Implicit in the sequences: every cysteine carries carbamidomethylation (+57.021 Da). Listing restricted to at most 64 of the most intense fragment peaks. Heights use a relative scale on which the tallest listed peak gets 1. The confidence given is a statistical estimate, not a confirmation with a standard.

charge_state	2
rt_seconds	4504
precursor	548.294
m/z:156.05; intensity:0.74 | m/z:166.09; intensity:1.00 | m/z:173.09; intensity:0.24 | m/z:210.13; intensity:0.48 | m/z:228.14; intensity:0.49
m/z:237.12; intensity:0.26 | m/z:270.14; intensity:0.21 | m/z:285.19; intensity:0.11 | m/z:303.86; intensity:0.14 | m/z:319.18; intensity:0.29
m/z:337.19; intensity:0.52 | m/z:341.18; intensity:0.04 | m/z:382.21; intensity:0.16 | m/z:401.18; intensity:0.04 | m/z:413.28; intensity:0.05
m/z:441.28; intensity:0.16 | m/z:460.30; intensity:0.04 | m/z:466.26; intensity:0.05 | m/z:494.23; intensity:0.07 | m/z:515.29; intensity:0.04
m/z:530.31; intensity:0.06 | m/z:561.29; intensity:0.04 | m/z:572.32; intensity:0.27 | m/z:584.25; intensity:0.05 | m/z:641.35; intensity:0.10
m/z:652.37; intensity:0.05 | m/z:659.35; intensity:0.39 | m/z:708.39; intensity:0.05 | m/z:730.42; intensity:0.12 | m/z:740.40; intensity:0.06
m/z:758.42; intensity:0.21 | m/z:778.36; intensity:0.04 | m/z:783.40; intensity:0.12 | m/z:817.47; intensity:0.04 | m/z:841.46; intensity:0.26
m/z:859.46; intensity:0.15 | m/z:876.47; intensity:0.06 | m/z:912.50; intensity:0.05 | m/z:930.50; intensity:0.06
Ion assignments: 166.09 (y1) | 173.09 (int TA) | 237.12 (y2) | 285.19 (b3) | 413.28 (a5) | 441.28 (b5) | 572.32 (b6) | 641.35 (b7-H2O) | 659.35 (b7) | 730.42 (a8) | 740.40 (b8-H2O) | 758.42 (b8) | 841.46 (b9-H2O) | 859.46 (b9) | 912.50 (b10-H2O) | 930.50 (b10)
Possible sequences:
1) KVGGVMSVTAF (very high, 99%)
Modified residues: none; Formula: C49H82N12O14S; Theoretical neutral mass: 1094.5794 Da; Share of listed intensity explained: 48%; Bonds covered: 7 of 10; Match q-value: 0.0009; Species: Salmo salar; Observed mass: 1094.573 Da

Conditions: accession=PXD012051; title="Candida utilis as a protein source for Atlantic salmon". The sample analysed here came from Salmo salar. Sample conditions: material: blood plasma. The digest was prepared with trypsin. The measurements were made on Q Exactive.